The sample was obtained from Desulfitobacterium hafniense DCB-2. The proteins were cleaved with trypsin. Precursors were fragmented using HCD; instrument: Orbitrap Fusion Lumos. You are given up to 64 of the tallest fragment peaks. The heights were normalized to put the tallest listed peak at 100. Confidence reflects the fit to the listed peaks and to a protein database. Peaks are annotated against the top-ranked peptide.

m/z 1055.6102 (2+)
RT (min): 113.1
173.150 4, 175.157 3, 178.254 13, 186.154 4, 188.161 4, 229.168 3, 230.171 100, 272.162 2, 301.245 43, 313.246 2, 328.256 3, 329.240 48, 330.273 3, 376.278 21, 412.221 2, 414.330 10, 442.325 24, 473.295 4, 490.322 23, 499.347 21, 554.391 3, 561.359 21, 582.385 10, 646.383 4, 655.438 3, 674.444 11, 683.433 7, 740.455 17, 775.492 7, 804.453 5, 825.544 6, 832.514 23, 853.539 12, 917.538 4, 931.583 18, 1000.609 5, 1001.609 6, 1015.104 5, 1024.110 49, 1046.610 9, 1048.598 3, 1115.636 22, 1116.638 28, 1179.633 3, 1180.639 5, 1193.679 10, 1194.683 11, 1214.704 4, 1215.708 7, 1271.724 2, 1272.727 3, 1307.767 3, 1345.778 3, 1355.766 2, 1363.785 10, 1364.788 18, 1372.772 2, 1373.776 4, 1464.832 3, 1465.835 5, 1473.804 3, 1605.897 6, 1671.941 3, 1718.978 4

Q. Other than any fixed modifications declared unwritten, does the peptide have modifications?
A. Yes. Reportable: a TMT 6/10/11-plex tag on the N-terminus, oxidation on M4 and a TMT 6/10/11-plex tag on K16.

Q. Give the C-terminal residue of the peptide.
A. Lysine (K).

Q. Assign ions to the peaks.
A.
* 376.278 = y1
* 490.322 = y2
* 561.359 = y3
* 674.444 = y4
* 775.492 = y5
* 832.514 = y6
* 931.583 = y7
* 1046.610 = y8
* 1193.679 = y9
* 1363.785 = y11
* 1464.832 = y12
* 329.240 = b1
* 442.325 = b2
* 499.347 = b3
* 646.383 = b4
* 804.453 = b6
* 917.538 = b7
* 1179.633 = b9
* 473.295 = y2-NH3
* 1345.778 = y11-H2O
* 582.385 = b4-CH4SO
* 683.433 = b5-CH4SO
* 740.455 = b6-CH4SO
* 853.539 = b7-CH4SO
* 1000.609 = b8-CH4SO
* 1115.636 = b9-CH4SO
* 1214.704 = b10-CH4SO
* 1271.724 = b11-CH4SO
* 1372.772 = b12-CH4SO
* 301.245 = a1
* 414.330 = a2
* 272.162 = int(TGI)
* 230.171 = tag ion
* 1116.638 = b9-CH4SO isotope
* 1194.683 = y9 isotope
* 1272.727 = b11-CH4SO isotope

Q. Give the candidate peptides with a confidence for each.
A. [TMT6plex]-VLGM[Oxidation]TGIFDVGTLANK[TMT6plex]
Probability: 0.99

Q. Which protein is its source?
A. Aldehyde oxidase and xanthine dehydrogenase molybdopterin binding (Dhaf_3146, B8G1B6), residues 787 to 802.

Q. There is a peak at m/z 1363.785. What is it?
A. Assignment for m/z 1363.785: y11, i.e. the last 11 residues (GIFDVGTLANK), charge 1+.